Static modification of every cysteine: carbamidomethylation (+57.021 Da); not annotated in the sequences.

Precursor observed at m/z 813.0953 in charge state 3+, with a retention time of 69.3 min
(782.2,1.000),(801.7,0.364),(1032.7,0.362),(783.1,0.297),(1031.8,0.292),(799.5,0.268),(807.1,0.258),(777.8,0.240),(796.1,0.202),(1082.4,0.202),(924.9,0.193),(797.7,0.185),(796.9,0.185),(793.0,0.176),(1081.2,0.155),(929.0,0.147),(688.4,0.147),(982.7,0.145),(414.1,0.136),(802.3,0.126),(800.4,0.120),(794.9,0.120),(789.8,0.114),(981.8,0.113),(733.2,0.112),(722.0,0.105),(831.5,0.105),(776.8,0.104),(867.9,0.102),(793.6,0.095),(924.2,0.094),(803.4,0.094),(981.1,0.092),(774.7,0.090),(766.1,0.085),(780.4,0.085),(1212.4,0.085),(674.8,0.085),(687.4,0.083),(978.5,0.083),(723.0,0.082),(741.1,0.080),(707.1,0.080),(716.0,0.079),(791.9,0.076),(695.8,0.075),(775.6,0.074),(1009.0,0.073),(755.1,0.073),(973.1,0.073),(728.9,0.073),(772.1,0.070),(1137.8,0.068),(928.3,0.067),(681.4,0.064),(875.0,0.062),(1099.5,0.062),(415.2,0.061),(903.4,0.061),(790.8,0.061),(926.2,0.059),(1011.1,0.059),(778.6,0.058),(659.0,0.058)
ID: QFVTNDAVTIVNELEIQHPAAK - probable
Mass error: -0.3 ppm
Matched intensity: 20%
Bond coverage: 5 of 21
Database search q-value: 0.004
Precursor neutral mass: 2436.264 Da
Assignments: 674.8 -> y12^2; 782.2 -> y14^2; 831.5 -> y15^2; 924.9 -> y17^2; 981.8 -> y18^2; 687.4 -> b6-18; 688.4 -> b6-17 or y19^3

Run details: For digestion, trypsin was used. MS/MS fragmentation: CID. The fragment scans are low resolution (about ±0.5 m/z).